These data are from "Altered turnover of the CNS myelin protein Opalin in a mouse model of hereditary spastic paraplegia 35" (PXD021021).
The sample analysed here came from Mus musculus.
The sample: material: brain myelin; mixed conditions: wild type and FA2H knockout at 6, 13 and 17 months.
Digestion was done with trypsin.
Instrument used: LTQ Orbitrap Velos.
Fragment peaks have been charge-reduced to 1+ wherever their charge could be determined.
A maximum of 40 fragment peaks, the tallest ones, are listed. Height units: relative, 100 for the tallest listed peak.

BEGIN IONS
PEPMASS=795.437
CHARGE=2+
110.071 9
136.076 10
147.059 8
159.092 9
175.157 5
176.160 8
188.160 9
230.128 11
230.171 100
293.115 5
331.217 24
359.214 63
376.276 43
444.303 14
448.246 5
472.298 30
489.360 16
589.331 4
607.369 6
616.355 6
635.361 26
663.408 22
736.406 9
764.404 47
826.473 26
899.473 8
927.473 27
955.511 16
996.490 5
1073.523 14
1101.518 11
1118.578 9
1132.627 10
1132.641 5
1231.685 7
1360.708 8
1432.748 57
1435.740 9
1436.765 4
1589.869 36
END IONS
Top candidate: [TMT6plex]-ELYEYC[Propionamide]IK[TMT6plex] [99%]
Modifications: a TMT 6/10/11-plex tag on the N-terminus, propionamide on C6 and a TMT 6/10/11-plex tag on K8 | Share of listed intensity explained: 76% | Bond coverage: 7 of 7 | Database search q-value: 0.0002 | Taxon: Mus musculus
Annotation: 376.276 y1, 489.360 y2, 663.408 y3, 826.473 y4, 955.511 y5, 1118.578 y6, 359.214 b1, 472.298 b2, 635.361 b3, 764.404 b4, 927.473 b5, 1101.518 b6, 331.217 a1, 444.303 a2, 607.369 a3, 736.406 a4, 899.473 a5, 1073.523 a6, 1589.869 precursor, 293.115 internal YE, 136.076 imm. Y, 230.171 tag ion